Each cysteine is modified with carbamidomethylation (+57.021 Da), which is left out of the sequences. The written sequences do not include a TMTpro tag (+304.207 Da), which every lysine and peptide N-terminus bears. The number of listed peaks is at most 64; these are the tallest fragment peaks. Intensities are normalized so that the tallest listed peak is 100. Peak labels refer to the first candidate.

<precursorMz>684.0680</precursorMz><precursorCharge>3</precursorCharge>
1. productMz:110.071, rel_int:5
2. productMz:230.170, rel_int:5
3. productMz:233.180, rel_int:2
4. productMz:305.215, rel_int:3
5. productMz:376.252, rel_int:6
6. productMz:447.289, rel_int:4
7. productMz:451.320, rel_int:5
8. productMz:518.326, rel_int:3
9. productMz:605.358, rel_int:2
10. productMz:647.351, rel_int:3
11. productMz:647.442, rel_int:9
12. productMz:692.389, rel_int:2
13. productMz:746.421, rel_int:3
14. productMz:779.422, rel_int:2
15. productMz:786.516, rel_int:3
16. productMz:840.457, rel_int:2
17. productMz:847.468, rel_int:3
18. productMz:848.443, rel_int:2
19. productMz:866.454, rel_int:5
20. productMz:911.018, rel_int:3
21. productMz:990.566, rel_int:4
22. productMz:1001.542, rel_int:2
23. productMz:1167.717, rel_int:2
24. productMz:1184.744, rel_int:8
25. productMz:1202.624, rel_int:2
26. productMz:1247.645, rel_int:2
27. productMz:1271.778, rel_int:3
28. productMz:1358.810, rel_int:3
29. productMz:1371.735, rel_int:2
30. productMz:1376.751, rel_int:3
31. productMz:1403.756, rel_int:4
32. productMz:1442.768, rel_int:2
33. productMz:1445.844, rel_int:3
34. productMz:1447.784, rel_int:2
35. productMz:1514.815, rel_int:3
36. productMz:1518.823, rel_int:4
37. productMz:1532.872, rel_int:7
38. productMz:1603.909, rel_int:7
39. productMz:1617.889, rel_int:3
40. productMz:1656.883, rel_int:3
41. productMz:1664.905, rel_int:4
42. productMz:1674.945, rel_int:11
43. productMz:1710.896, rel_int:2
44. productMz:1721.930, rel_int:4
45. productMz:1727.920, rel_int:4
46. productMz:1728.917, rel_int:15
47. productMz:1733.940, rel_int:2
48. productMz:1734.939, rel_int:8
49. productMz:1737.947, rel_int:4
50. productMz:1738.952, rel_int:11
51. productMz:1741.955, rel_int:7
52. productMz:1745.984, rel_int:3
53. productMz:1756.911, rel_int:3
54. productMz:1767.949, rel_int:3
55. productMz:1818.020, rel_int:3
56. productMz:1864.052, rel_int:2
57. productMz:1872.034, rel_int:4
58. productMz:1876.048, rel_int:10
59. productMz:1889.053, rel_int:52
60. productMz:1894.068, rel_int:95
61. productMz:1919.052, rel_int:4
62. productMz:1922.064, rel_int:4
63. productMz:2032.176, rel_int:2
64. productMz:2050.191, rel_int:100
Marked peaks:
451.320 y1 +K
647.442 y3 +PV
1184.744 y8
1271.778 y9 +S
1358.810 y10 +S
1445.844 y11 +S
1532.872 y12 +S
1603.909 y13 +A
1674.945 y14 +A
376.252 b1 +A
447.289 b2 +A
518.326 b3 +A
605.358 b4 +S
692.389 b5 +S
779.422 b6 +S
866.454 b7 +S
1247.645 b11
1403.756 b12 +R
786.516 y4-NH3
1167.717 y8-NH3
848.443 b7-H2O
2050.191 p
305.215 intact tag
Proposed peptide: AAASSSSPGNIRPVK [99%]
Modifications: only the fixed ones
Formula: C76[13C]14H154N22[15N]4O27
Bond coverage: 10 of 14

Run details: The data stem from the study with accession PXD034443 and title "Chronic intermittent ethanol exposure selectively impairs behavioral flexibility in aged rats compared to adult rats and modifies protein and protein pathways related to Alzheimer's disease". Source species: Rattus norvegicus. Recorded for this sample: material: hippocampus; time: young adult (8 weeks old at start); tmt mix: ethanol gavage and water gavage rats; fraction: 10. The proteins had been digested by trypsin. Source instrument: Q Exactive HF.